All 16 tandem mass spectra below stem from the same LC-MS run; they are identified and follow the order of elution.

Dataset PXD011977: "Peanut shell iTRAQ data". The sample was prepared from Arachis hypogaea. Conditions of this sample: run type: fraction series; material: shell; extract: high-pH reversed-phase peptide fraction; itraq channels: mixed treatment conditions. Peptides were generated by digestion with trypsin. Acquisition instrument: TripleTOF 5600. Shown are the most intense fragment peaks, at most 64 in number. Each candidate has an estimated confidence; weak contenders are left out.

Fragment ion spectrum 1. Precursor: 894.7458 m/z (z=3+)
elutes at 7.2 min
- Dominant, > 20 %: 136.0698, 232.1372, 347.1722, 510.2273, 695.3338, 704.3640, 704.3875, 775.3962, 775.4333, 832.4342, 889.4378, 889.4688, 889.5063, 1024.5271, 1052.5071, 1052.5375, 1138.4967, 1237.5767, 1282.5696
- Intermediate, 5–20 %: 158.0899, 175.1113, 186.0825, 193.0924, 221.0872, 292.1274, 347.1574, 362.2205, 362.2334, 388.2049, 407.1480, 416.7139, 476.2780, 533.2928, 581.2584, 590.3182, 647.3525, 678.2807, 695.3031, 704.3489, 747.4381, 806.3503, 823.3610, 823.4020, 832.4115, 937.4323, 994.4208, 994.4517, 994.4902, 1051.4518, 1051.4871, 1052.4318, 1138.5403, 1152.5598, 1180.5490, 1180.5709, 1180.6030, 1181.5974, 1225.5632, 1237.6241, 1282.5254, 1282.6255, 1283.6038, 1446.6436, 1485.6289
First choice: (itraq8)-GGGGGGGAGGYQGYGSSGGNQNAYDGR
Confidence: very high, 99%
Also possible: none
Elemental formula: C102[13C]7H160N37[15N]O42; Matched intensity: 44%; From protein: RRM domain-containing protein (Ahy_A09g043050, A0A445BHD0); Species: Arachis hypogaea; Precursor neutral mass: 2681.216 Da
Fragment matches: y2 = 232.1372, b10 = 889.4378, y11 = 1138.4967, b11 = 1052.5071, b7 = 704.3640, y4 = 510.2273, b8 = 775.3962, b13 = 1237.5767, y3 = 347.1722, b9 = 832.4115, b4 = 533.2928, y5 = 581.2584, y10 = 1051.4518, y9 = 994.4208, b6 = 647.3525, y6 = 695.3031, b5 = 590.3182, int YQ = 292.1274, b12 = 1180.5709, y7 = 823.3610, b1 = 362.2334, a12 = 1152.5598, y13 = 1282.5254, y6-NH3 = 678.2807, y7-NH3 = 806.3503, b3 = 476.2780, y1-NH3 = 158.0899

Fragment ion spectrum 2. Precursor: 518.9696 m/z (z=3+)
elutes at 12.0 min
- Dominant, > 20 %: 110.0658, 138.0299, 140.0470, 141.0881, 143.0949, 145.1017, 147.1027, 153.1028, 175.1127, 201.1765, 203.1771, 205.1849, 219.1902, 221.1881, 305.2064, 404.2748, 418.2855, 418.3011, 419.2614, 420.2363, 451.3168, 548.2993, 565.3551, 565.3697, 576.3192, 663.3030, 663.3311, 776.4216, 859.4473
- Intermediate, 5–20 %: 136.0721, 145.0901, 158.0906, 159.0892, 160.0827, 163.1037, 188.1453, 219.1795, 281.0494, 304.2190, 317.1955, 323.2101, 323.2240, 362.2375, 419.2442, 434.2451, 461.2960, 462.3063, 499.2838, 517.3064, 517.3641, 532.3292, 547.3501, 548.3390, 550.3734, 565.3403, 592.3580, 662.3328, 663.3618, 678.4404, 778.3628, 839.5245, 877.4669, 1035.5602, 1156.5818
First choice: (itraq8)-GGEDLTLNK(itraq8)
Confidence: very high, 99%
Also possible: none
Elemental formula: C53[13C]14H115N17[15N]2O22; Matched intensity: 23%; Precursor neutral mass: 1553.887 Da
Fragment matches: b4 = 663.3311, y1 = 451.3168, y2 = 565.3551, b6-H2O = 859.4473, b3 = 548.2993, b5 = 776.4216, b2 = 419.2614, y3 = 678.4404, b6 = 877.4669, b1 = 362.2375, y2-NH3 = 548.3390

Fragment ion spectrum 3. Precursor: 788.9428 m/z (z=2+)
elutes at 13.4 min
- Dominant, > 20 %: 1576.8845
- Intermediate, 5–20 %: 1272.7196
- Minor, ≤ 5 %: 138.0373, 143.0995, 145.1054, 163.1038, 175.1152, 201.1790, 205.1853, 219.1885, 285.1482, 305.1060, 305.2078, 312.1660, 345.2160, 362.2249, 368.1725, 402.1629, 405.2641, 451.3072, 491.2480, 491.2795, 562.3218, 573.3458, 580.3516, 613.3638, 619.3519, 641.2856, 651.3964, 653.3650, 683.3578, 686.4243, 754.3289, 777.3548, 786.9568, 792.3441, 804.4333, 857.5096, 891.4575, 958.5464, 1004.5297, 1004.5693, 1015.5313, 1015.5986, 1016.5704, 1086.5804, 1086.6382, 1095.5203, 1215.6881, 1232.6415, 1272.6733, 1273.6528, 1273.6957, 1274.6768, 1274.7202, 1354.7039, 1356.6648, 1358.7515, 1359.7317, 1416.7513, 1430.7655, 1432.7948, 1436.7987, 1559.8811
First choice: (itraq8)-GEAGTGNIVEAVR
Confidence: high, 90%
Also possible: none
Elemental formula: C59[13C]7H113N20[15N]O23; Matched intensity: 11%; From protein: pyridoxal 5'-phosphate synthase (glutamine hydrolyzing) (Ahy_A10g051260, A0A444WX78); Species: Arachis hypogaea; Precursor neutral mass: 1575.871 Da
Fragment matches: b3 = 562.3218, b7 = 891.4575, y11 = 1086.5804, b2 = 491.2795, y9 = 958.5464, b10 = 1232.6415, b4 = 619.3519, b8 = 1004.5297, y6 = 686.4243, y5 = 573.3458

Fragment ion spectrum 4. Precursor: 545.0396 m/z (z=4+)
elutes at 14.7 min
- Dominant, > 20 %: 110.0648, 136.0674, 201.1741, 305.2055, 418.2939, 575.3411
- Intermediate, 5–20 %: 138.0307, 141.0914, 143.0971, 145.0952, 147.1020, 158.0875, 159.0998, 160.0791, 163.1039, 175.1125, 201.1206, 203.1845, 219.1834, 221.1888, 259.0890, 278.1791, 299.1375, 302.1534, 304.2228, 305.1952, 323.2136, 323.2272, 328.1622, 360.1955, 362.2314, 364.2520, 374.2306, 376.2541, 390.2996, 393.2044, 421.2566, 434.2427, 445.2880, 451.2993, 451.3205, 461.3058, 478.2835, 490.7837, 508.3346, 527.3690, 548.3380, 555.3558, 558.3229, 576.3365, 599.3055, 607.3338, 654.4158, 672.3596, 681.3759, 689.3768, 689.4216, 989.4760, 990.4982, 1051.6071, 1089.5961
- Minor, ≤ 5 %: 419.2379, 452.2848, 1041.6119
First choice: (itraq8)-IHVYYAHGQDNPGFVR
Confidence: very high, 99%
Also possible: none
Elemental formula: C93[13C]7H145N28[15N]O26; Matched intensity: 24%; Precursor neutral mass: 2176.129 Da
Fragment matches: b1 = 418.2939, y5 = 575.3411, b2++ = 278.1791, y6 = 689.3768, b3 = 654.4158, b2 = 555.3558, a1 = 390.2996, y4 = 478.2835, y9 = 989.4760, y3 = 421.2566, y6-NH3 = 672.3596, b5++ = 490.7837, b6 = 1051.6071, a2 = 527.3690

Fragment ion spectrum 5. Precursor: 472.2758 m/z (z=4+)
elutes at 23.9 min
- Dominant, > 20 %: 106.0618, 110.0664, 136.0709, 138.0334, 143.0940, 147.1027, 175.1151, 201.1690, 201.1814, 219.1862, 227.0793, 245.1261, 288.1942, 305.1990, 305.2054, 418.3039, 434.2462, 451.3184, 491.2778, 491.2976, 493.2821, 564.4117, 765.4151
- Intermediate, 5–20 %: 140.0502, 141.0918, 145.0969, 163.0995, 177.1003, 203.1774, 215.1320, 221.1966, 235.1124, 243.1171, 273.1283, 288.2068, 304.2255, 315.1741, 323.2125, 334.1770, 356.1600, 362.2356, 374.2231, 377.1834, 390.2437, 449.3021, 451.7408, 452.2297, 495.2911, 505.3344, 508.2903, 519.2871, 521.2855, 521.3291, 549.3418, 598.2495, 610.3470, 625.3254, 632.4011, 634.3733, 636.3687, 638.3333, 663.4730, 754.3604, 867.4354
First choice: (itraq8)-LSMEHIVSAYK(itraq8)
Confidence: high, 90%
Also possible: none
Elemental formula: C71[13C]14H140N20[15N]2O23S; Matched intensity: 13%; Precursor neutral mass: 1885.074 Da
Fragment matches: y1 = 451.3184, b1 = 418.3039, b4 = 765.4151, b5++ = 451.7408, b6++ = 508.2903, b3 = 636.3687, b2 = 505.3344

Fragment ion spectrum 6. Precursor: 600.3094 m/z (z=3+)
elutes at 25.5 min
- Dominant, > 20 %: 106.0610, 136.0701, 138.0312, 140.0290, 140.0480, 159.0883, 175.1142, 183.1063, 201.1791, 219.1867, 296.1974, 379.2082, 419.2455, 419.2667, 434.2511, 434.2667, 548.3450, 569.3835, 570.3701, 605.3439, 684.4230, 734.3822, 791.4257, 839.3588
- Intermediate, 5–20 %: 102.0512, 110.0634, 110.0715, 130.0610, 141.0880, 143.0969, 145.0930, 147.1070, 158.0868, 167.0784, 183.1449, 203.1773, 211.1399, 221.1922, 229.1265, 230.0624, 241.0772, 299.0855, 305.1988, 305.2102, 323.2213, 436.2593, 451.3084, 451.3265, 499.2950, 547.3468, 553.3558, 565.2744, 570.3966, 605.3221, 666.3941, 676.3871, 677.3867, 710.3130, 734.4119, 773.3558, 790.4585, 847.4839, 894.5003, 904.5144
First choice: (itraq8)-NWELIEEENYR
Confidence: high, 90%
Also possible: none
Elemental formula: C73[13C]7H119N20[15N]O26; Matched intensity: 7%; Precursor neutral mass: 1797.906 Da
Fragment matches: b3 = 734.3822, y6 = 839.3588, b2 = 605.3439, whole tag = 305.2102, y5 = 710.3130

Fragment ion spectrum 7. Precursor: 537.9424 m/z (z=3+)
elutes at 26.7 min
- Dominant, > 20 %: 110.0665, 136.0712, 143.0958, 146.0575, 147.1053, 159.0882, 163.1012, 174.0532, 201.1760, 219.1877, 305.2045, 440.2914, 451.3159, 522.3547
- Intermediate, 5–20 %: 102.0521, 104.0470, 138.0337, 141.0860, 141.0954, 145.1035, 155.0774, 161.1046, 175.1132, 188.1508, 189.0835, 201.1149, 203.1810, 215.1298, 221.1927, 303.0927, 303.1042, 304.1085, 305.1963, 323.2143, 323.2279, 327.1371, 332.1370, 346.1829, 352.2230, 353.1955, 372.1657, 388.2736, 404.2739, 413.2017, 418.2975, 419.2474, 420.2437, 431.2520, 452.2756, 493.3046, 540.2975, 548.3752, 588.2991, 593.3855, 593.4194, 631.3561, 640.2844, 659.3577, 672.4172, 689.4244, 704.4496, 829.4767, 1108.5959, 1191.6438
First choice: (ac)-MELQSEMQAAK(itraq8)
Confidence: high, 90%
Also possible: none
Elemental formula: C60[13C]7H114N17[15N]O23S2; Matched intensity: 13%; Precursor neutral mass: 1610.805 Da
Fragment matches: y1 = 451.3159, y2 = 522.3547, y3 = 593.3855, b2 = 303.1042

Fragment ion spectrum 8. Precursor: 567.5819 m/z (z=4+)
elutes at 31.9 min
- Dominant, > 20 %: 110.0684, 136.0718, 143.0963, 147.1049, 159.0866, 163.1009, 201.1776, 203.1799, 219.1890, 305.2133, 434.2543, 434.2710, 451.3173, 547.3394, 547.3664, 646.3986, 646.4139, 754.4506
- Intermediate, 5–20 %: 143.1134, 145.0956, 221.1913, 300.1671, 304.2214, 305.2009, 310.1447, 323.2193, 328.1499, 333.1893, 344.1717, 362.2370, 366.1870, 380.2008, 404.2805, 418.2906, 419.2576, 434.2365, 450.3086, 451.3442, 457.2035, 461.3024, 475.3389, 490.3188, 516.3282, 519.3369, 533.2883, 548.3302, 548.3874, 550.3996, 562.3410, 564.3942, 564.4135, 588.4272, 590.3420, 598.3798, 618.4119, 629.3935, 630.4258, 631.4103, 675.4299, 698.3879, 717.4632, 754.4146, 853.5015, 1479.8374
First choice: (itraq8)-ELVAAGLATHFVSSEK(itraq8)
Confidence: high, 90%
Also possible: none
Elemental formula: C88[13C]14H167N25[15N]2O30; Matched intensity: 32%; Precursor neutral mass: 2266.298 Da
Fragment matches: y1 = 451.3173, b2 = 547.3394, b1 = 434.2543, H immonium = 110.0684, b3 = 646.4139, whole tag = 305.2133, y5 = 853.5015, a2 = 519.3369, y2-H2O = 562.3410, y11 = 1479.8374, y4 = 754.4146, a3 = 618.4119

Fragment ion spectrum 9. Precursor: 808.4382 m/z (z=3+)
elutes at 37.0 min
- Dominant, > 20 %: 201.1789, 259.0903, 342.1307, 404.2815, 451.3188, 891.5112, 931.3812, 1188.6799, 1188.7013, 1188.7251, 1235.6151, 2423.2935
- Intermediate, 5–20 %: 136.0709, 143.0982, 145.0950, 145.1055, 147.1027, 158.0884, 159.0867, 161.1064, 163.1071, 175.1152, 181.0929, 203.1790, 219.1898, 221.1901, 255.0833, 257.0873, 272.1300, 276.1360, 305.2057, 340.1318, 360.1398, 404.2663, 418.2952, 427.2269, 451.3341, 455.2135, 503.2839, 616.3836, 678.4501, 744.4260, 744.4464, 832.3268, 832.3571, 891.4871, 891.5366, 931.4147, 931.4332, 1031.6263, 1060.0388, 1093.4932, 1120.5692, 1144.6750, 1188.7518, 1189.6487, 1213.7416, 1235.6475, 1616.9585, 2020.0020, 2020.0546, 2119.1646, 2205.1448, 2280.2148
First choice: (itraq8)-VSGWRDDDPTVFQLTIGGR
Confidence: high, 90%
Also possible: none
Elemental formula: C100[13C]7H167N30[15N]O33; Matched intensity: 31%; Precursor neutral mass: 2422.293 Da
Fragment matches: b8 = 1235.6151, precursor = 2423.2935, y11 = 1188.6799, b1 = 404.2815, y8 = 891.5112, b7 = 1120.5692, y6 = 616.3836, y5 = 503.2839, y7 = 744.4464, y3-NH3 = 272.1300, y18 = 2020.0020

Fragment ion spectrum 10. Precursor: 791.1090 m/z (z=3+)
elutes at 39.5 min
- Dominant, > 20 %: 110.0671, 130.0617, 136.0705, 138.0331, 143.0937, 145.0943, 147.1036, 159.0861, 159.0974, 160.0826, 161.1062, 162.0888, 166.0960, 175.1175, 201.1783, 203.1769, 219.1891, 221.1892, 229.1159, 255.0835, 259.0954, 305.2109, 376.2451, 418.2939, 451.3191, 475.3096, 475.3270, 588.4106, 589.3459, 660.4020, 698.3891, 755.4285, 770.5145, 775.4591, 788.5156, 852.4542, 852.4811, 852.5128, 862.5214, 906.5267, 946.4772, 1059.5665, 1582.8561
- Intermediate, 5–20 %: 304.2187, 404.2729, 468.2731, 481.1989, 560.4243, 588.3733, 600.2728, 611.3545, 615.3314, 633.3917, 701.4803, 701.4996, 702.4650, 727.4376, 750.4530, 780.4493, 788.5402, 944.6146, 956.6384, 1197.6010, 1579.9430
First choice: (itraq8)-AVIISWVTTDEPGSC(cam)K(itraq8)
Confidence: very high, 99%
Also possible: none
Elemental formula: C91[13C]14H171N25[15N]2O32S; Matched intensity: 26%; Precursor neutral mass: 2370.305 Da
Fragment matches: y1 = 451.3191, b3 = 588.4106, b1 = 376.2451, y5 = 852.4542, b5-H2O = 770.5145, whole tag = 305.2109, b2 = 475.3096, b5 = 788.5156, y3 = 698.3891, y2 = 611.3545, b4 = 701.4803

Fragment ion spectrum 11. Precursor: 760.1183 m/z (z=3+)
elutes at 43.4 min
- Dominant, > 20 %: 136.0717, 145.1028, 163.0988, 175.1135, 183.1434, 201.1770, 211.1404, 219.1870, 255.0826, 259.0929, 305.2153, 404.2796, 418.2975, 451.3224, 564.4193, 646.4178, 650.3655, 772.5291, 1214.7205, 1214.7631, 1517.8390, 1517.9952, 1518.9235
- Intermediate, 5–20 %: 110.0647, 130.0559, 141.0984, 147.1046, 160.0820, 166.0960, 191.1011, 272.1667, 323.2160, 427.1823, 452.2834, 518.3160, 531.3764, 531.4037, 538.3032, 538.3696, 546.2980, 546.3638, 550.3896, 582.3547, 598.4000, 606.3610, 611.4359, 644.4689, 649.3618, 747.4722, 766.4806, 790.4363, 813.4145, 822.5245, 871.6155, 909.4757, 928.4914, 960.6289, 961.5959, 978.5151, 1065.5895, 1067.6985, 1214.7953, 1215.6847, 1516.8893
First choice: (itraq8)-LILQVIENNDGGASVK(itraq8)
Confidence: high, 90%
Also possible: none
Elemental formula: C86[13C]14H172N26[15N]2O31; Matched intensity: 14%; From protein: Bet v I/Major latex protein domain-containing protein (Ahy_A08g040445, A0A445BZB2); Species: Arachis hypogaea; Precursor neutral mass: 2277.333 Da
Fragment matches: y1 = 451.3224, b1 = 418.2975, b4 = 772.5291, whole tag = 305.2153, b2 = 531.3764, y2 = 550.3896, b3 = 644.4689, y5-H2O = 747.4722

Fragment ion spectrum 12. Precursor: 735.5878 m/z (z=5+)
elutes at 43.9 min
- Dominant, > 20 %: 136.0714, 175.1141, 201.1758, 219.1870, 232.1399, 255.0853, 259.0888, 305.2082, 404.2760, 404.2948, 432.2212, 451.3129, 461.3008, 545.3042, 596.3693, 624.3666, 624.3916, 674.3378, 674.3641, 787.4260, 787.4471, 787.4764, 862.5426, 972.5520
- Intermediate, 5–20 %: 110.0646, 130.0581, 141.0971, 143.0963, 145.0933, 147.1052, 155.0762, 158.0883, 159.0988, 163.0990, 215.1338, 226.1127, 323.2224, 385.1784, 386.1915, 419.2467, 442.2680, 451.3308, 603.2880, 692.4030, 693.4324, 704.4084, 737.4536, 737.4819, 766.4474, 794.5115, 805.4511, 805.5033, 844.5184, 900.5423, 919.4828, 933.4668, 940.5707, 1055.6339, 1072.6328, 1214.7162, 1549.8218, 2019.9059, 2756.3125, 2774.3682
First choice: (itraq8)-VGYIGPATDFNYDHQHLGTGPQTLLEIAEGR
Confidence: high, 90%
Also possible: none
Elemental formula: C157[13C]7H249N44[15N]O51; Matched intensity: 34%; From protein: NADH dehydrogenase [ubiquinone] iron-sulfur protein 1, mitochondrial (Ahy_A03g011295, A0A445DQB8); Species: Arachis hypogaea; Precursor neutral mass: 3672.903 Da
Fragment matches: b3 = 624.3666, b2 = 461.3008, y4 = 432.2212, b1 = 404.2760, y5 = 545.3042, y6 = 674.3378, a3 = 596.3693, y7 = 787.4260, y2 = 232.1399, b23-H2O = 2756.3125, b4 = 737.4536, b23 = 2774.3682

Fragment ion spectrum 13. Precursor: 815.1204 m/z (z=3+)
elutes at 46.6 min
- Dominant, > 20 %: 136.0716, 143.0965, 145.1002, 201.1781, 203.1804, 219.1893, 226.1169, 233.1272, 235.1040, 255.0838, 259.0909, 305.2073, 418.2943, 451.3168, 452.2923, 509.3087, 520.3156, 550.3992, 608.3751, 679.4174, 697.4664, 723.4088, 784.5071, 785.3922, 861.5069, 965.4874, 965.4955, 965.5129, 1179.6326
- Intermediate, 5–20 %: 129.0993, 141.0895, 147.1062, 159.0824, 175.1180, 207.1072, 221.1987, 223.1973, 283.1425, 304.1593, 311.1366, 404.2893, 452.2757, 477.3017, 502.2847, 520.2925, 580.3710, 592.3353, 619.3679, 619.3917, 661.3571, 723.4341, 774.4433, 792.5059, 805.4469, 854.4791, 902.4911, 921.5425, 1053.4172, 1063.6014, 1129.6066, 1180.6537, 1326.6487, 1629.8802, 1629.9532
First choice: (itraq8)-FGVDNQVDFYAVSFVK(itraq8)
Confidence: very high, 99%
Also possible: none
Elemental formula: C101[13C]14H171N25[15N]2O31; Matched intensity: 18%; Precursor neutral mass: 2442.339 Da
Fragment matches: y1 = 451.3168, b3 = 608.3751, b2 = 509.3087, b6 = 965.4955, b4 = 723.4088, y3 = 697.4664, b1 = 452.2757, b9 = 1326.6487, a3 = 580.3710

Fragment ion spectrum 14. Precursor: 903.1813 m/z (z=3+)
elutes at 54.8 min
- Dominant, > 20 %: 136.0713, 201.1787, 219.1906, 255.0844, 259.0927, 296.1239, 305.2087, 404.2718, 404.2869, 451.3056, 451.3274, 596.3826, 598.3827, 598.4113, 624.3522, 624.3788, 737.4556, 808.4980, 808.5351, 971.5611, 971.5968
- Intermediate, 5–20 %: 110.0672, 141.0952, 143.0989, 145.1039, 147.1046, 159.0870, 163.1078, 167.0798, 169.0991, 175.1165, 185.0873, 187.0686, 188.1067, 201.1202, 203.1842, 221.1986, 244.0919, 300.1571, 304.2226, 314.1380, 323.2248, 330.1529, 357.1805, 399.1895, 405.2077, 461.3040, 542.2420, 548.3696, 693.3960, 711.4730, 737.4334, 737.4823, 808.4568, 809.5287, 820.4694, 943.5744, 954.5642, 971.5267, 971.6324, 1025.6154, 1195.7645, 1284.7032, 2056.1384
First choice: (itraq8)-VGYIAYPSEVEGLADQLFK(itraq8)
Confidence: very high, 99%
Also possible: none
Elemental formula: C112[13C]14H195N27[15N]2O36; Matched intensity: 41%; Precursor neutral mass: 2706.522 Da
Fragment matches: b6 = 971.5611, b5 = 808.4980, b3 = 624.3788, y1 = 451.3274, b1 = 404.2869, y2 = 598.3827, int PSE-H2O = 296.1239, b4 = 737.4556, a3 = 596.3826, b2 = 461.3040, int PSE = 314.1380, int EGL = 300.1571, b9 = 1284.7032, y6 = 1025.6154, int DQL = 357.1805, y5 = 954.5642, y3 = 711.4730

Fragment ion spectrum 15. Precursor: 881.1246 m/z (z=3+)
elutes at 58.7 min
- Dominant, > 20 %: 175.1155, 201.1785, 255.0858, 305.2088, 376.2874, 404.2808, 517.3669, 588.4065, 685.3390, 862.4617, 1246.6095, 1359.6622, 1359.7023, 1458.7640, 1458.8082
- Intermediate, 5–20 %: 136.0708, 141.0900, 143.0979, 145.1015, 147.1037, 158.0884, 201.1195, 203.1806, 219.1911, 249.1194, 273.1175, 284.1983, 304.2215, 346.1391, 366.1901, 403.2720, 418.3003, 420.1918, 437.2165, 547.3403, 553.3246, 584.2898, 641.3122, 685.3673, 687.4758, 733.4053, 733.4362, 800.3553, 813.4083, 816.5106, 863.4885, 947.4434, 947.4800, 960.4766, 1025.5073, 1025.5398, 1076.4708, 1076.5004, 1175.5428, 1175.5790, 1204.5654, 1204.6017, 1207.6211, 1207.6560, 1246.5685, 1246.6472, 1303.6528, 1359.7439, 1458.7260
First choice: (itraq8)-LEGEEYLSIVDEFMEAVHAR
Confidence: very high, 99%
Also possible: none
Elemental formula: C110[13C]7H181N28[15N]O38S; Matched intensity: 17%; Precursor neutral mass: 2640.352 Da
Fragment matches: y1 = 175.1155, b5 = 862.4617, y10 = 1204.5654, b8-H2O = 1207.6211, b6 = 1025.5073, b1 = 418.3003, b4 = 733.4053, y5 = 553.3246, y7 = 813.4083, y8 = 960.4766, b2 = 547.3403, y3-NH3 = 366.1901
Another precursor seems to contribute: (itraq8)-VIAVEFDTFFDR, charge 2, m/z 881.99; its peaks: y3 = 437.2165, b2 = 517.3669, y4 = 584.2898, b3 = 588.4065, y5 = 685.3390, b4 = 687.4758, y8 = 1076.4708, y9 = 1175.5428, y11 = 1359.6622

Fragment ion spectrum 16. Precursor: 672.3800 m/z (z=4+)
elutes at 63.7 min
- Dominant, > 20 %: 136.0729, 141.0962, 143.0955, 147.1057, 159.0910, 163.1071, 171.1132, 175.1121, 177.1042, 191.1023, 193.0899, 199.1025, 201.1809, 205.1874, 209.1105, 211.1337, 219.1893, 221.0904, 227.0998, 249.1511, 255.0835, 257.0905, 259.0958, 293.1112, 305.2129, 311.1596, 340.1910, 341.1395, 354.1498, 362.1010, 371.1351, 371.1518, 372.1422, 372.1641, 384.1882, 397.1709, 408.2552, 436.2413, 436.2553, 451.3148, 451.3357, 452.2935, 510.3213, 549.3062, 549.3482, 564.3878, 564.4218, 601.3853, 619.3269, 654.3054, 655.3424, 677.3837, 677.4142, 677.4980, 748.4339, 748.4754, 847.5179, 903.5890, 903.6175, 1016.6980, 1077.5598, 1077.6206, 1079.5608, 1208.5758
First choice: (itraq8)-MIQAVDDMLGYEIPELLK(itraq8)
Confidence: very high, 99%
Also possible: none
Elemental formula: C107[13C]14H200N26[15N]2O35S2; Matched intensity: 30%; Precursor neutral mass: 2685.491 Da
Fragment matches: b1 = 436.2553, b4 = 748.4339, y1 = 451.3148, Y immonium = 136.0729, b3 = 677.3837, b7 = 1077.5598, y5 = 903.5890, whole tag = 305.2129, y5++ = 452.2935, y3 = 677.4980, int DDM = 362.1010, b5 = 847.5179, b8 = 1208.5758, a1 = 408.2552